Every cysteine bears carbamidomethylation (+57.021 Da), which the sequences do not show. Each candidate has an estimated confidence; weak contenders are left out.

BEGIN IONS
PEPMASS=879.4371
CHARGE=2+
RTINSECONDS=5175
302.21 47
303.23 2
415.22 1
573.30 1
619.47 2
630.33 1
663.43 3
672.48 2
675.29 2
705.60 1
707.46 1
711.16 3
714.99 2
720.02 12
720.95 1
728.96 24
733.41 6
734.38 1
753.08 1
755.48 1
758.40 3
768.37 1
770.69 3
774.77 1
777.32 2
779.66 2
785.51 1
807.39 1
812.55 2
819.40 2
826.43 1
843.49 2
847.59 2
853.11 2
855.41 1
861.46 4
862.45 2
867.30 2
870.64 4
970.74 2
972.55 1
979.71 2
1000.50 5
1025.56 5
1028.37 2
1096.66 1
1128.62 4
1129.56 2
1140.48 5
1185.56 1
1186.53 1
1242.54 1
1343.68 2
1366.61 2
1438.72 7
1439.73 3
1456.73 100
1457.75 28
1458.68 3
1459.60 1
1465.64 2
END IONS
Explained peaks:
1456.73	b13
302.21	a3 or y2
1457.75	b13 13C
728.96	b13(2+)
720.02	b13-H2O(2+)
1438.72	b13-H2O
733.41	b6
1025.56	y9
1000.50	b9
870.64	p-H2O(2+)
1128.62	b10
758.40	y6
672.48	b12(2+)
714.99	y12(2+)
1343.68	b12
1129.56	b10 13C
415.22	y3
630.33	y5
734.38	b6 13C
Proposed sequence: ELSSRCPGLQNTIPW
Assignment confidence: 99%
Theoretical neutral mass: 1756.8567 Da; Precursor error: +1.7 ppm; Intensity explained: 77%; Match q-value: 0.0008; Protein: IgGFc-binding protein (FCGBP, Q9Y6R7); Measured neutral mass: 1756.860 Da; Order taken from the database: E1-S3, S4-C6, P7-L9, N11-T12, P14-W15

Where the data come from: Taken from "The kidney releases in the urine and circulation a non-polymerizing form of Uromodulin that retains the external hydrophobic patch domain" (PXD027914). The sample is from Homo sapiens. The sample: method: Orbitrap Fusion Lumos, chymotrypsin digest, CID. The sample was digested using chymotrypsin. Dissociation method: CID. Fragment masses are of low resolution, good to about 0.5 m/z.